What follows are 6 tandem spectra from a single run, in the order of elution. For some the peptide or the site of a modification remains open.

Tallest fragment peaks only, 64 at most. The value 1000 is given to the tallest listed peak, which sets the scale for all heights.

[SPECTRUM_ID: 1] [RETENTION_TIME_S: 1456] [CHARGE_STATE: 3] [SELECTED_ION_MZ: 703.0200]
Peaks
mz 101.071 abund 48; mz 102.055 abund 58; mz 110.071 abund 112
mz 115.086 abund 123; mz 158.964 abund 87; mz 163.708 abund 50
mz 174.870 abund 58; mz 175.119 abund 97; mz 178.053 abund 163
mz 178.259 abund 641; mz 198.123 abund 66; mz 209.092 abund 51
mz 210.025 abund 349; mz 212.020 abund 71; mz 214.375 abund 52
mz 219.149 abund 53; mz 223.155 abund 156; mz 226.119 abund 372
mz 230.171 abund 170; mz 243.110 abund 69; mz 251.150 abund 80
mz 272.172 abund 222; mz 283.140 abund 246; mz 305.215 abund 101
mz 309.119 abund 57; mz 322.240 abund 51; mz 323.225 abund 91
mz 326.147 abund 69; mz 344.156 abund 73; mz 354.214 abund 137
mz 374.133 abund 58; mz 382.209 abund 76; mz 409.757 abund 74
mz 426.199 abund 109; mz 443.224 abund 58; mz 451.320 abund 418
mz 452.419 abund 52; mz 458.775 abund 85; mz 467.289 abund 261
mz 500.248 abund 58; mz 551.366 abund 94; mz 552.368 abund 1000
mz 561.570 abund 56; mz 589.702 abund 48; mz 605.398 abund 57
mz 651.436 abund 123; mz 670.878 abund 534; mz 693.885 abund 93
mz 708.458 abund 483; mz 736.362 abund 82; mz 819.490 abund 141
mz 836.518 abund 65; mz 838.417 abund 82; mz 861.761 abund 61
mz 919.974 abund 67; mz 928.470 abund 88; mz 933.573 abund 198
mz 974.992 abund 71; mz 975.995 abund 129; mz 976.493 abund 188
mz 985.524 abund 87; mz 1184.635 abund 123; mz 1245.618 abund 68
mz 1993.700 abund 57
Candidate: QNTVGC(+57.02)GAEGAEPQGVTK(+304.21)
Match confidence: 99%
Monoisotopic mass: 2106.0336 Da; Precursor mass error: +2.2 ppm; Share of listed intensity explained: 41%; Observed mass: 2106.038 Da; Stretches of unproven order: Q1-N2, C6-E12
Fragment annotation:
552.368,y2+
708.458,y4+
451.320,y1+
467.289,y6++
283.140,int. PQG
933.573,y6+
819.490,y5-NH3+
651.436,y3+
426.199,b4-NH3+
305.215,tag ion
458.775,y6-NH3++
382.209,int. PQGV
409.757,y5-H2O++
344.156,b3+
243.110,b2+
326.147,b3-H2O+
836.518,y5+
443.224,b4+
500.248,b5+
102.055,imm E
101.071,a1+

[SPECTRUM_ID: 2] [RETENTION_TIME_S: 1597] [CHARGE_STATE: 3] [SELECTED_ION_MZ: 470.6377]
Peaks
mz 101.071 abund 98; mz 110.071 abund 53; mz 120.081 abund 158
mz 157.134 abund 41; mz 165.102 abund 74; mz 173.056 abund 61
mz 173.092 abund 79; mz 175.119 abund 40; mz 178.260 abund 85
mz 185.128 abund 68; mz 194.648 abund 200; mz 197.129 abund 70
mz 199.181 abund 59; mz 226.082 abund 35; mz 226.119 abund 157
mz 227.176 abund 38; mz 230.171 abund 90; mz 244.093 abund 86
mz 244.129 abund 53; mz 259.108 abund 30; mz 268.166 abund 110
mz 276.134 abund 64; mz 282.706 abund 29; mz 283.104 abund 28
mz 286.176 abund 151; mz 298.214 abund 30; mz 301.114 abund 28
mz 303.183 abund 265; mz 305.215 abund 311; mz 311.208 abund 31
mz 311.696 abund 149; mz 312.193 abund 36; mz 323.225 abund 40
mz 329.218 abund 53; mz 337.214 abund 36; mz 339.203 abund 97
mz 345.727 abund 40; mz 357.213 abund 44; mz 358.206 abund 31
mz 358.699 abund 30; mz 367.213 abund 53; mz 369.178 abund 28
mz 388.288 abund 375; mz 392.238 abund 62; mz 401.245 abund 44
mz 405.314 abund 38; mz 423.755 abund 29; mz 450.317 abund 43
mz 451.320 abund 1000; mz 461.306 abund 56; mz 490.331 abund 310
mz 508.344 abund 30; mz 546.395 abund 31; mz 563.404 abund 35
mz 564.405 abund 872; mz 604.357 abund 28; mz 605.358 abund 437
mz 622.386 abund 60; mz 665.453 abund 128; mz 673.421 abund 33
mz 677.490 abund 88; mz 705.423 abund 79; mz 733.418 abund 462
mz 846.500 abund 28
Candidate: K(+304.21)GDQILK(+304.21)
Match confidence: 60%
Observed mass: 1408.891 Da
Fragment annotation:
451.320,y1+
564.405,y2+
733.418,b4+
605.358,b3+
305.215,tag ion
490.331,b2+
303.183,b3++
101.071,imm Q
677.490,y3+
244.093,int. DQ
705.423,a4+
173.056,int. GD
199.181,int. IL-CO
367.213,b4++
227.176,int. IL
405.314,a1+
358.206,b4-H2O++
546.395,y2-H2O+
358.699,b4-NH3++
423.755,b5++
282.706,y2++
301.114,int. GDQ
846.500,b5+

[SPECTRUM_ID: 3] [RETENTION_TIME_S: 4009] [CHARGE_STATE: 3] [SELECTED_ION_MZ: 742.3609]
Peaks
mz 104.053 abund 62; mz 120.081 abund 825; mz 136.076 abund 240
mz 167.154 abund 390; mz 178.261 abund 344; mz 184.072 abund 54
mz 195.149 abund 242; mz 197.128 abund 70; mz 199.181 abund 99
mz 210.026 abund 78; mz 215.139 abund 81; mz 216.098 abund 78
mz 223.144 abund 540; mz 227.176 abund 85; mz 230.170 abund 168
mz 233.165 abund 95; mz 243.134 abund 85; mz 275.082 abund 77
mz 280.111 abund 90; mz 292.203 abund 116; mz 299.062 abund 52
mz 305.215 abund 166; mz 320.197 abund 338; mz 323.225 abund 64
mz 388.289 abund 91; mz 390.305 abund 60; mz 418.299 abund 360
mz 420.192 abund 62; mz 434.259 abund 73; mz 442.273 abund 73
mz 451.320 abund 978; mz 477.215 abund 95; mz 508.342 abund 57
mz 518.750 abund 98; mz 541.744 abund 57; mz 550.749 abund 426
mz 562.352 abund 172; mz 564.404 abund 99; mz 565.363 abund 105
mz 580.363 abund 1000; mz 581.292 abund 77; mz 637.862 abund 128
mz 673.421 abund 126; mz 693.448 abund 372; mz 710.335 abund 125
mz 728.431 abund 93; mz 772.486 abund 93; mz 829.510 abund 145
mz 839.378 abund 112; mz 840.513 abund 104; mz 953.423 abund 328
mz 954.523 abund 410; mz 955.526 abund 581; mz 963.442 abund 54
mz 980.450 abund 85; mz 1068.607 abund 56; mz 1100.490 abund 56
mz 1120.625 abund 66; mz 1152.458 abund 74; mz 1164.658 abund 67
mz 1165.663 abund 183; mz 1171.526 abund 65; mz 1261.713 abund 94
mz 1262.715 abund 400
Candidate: LLSQQC(+57.02)SYMGGC(+57.02)FLEK(+304.21)
Match confidence: 90%
Monoisotopic mass: 2224.0651 Da; Precursor mass error: -1.9 ppm; Share of listed intensity explained: 35%; Observed mass: 2224.061 Da; Stretches of unproven order: S3-Y8, M9-C12
Fragment annotation:
580.363,y2+
451.320,y1+
120.081,imm F
693.448,y3+
136.076,imm Y
562.352,y2-H2O+
305.215,tag ion
840.513,y4+
199.181,a2+
227.176,b2+
980.450,b8+
275.082,int. GGC(+57.02)
104.053,imm M

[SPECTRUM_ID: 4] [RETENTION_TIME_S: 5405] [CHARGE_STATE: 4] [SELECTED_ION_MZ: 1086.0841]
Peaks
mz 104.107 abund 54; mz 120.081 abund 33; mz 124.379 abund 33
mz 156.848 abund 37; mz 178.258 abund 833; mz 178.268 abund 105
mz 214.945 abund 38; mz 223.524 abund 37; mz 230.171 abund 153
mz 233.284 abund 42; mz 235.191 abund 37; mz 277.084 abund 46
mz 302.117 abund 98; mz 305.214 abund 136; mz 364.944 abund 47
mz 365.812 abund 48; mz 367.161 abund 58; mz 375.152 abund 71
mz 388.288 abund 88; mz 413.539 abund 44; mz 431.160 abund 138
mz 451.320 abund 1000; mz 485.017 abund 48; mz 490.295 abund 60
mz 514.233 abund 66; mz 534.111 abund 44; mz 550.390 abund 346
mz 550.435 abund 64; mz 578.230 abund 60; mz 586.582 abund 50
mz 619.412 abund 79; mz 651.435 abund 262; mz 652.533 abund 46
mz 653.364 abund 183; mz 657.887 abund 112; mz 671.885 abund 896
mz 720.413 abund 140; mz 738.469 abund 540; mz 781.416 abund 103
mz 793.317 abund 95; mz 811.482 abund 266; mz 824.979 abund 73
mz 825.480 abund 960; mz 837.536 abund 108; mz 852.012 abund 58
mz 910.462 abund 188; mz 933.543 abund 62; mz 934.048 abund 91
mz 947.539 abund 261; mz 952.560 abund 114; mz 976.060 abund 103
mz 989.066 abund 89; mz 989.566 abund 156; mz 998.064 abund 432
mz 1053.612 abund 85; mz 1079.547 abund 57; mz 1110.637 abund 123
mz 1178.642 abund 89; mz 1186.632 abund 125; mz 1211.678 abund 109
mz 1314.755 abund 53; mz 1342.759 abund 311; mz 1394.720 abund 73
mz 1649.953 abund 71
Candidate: (+304.21)-GQYQEK(+304.21)PPLPFTP(+15.99)GMEFSGAVLETGTDVSTVK(+304.21) selected as M+2
Match confidence: 65%
Not ruled out: (+304.21)-GQYQEK(+304.21)PPLPFTPGM(+15.99)EFSGAVLETGTDVSTVK(+304.21) selected as M+2 - 35%
Observed mass: 4340.307 Da (M+2 peak)
Fragment annotation, assuming the first:
451.320,y1+
825.480,b9++
671.885,b6++
738.469,y4+
998.064,b12++
550.390,y2+
1342.759,b6+
651.435,y3+
947.539,b11++
910.462,b5+
653.364,b3+
989.566,b12-H2O++ iso1
720.413,b7++
431.160,int. P(+15.99)GME
305.214,tag ion
1110.637,y8+
952.560,y6+
1211.678,y9+
837.536,y5+
781.416,b4+
302.117,int. P(+15.99)GM
989.066,b12-H2O++
1053.612,y7+
375.152,int. TGTD
1649.953,b9+
490.295,b2+
578.230,int. P(+15.99)GMEF
1079.547,y18-NH3++
120.081,imm F

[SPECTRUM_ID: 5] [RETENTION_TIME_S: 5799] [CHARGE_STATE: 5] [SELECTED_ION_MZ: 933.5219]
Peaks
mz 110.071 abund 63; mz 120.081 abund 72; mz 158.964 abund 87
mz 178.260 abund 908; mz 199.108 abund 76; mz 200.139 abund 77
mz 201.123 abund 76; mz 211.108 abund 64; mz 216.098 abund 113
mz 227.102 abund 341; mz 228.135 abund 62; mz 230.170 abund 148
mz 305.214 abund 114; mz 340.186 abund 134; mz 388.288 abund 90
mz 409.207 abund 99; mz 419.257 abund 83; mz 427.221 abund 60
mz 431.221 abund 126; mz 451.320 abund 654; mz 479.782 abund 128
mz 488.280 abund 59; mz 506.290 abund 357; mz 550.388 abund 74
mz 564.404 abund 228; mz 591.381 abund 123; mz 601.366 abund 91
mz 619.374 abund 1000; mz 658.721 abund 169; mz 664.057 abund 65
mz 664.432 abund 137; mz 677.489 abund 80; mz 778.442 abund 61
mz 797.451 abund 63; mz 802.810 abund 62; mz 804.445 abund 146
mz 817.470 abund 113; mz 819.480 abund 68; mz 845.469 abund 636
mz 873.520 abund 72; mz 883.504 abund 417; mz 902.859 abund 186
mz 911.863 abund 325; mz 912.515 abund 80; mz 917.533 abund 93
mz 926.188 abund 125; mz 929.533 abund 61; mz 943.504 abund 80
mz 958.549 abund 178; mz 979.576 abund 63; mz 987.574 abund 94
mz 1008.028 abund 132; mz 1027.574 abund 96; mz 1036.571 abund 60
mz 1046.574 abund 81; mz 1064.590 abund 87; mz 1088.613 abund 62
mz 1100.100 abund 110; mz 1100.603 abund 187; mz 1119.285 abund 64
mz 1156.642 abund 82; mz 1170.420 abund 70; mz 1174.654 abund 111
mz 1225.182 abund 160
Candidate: (+304.21)-NSLPELSQVEANSTLLNVHIVFEGEK(+304.21)EFHQNVK(+304.21) selected as M+1
Match confidence: 75%
Not ruled out: (+304.21)-NSLPELSQVEAN(+0.98)STLLNVHIVFEGEK(+304.21)EFHQNVK(+304.21) - 5%; (+304.21)-NSLPELSQVEANSTLLN(+0.98)VHIVFEGEK(+304.21)EFHQNVK(+304.21) - 5%
Observed mass: 4662.573 Da (M+1 peak)
Fragment annotation, assuming the first:
619.374,b3+
451.320,y1+
845.469,b5+
506.290,b2+
227.102,int. PE
1100.603,y13++ iso1
958.549,b6+
1225.182,y15++
664.432,y3+
340.186,int. LPE
591.381,a3+
305.214,tag ion
817.470,a5+
216.098,int. SQ
1100.100,y13++
1027.574,b7-H2O+
601.366,b3-H2O+
419.257,b1+
1156.642,y14++
912.515,y10++
200.139,int. QV-CO
199.108,int. PE-CO
201.123,int. SL
550.388,y2+
120.081,imm F
819.480,y8++
110.071,imm H
228.135,int. QV
427.221,int. SLPE
488.280,b2-H2O+

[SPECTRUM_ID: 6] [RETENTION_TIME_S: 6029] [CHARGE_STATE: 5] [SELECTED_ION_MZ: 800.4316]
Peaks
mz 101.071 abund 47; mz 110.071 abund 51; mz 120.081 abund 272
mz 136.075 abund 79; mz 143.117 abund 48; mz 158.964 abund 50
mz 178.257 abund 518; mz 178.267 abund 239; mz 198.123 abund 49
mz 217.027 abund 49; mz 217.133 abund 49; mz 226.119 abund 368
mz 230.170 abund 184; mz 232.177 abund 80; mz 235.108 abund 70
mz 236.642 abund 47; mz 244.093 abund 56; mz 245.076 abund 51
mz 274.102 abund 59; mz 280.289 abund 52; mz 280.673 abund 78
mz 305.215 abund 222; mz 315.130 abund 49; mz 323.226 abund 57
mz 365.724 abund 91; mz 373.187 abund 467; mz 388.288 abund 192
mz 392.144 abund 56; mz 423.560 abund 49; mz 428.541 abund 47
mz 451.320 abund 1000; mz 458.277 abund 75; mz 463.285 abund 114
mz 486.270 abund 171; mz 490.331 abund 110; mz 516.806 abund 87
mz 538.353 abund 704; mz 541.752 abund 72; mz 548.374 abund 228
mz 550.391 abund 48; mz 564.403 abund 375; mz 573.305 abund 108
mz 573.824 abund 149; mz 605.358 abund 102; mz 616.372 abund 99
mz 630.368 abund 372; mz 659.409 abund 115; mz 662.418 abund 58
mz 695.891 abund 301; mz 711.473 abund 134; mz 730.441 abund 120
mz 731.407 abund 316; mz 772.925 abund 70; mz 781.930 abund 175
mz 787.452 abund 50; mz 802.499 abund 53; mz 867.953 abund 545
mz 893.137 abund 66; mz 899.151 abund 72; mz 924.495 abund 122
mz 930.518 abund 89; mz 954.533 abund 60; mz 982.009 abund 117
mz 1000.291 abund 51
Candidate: (+304.21)-VREITENLMATGDLDQ(+0.98)DGK(+304.21)ISFDEFIK(+304.21)
Match confidence: 45%
Not ruled out: (+304.21)-VREITENLMATGDLDQDGK(+304.21)ISFDEFIK(+304.21) selected as M+1 - 45%
Observed mass: 3997.122 Da
Fragment annotation, assuming the first:
451.320,y1+
867.953,b13++
564.403,y2+
630.368,b8++
731.407,b10++
695.891,b9++
120.081,imm F
305.215,tag ion
781.930,b11++
573.824,b7++
711.473,y3+
924.495,b14++
982.009,b15++
490.331,int. GK(+304.21)
605.358,int. DGK(+304.21)
516.806,b6++
235.108,int. SF
772.925,b11-H2O++
274.102,int. TGD
392.144,int. FDE
244.093,int. EN
245.076,int. DQ(+0.98)
1000.291,parent++++

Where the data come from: The specimen is from Mus musculus. Sample conditions: material: heart. Digested with trypsin. The spectra come from Orbitrap Fusion Lumos, and fragmentation was by HCD.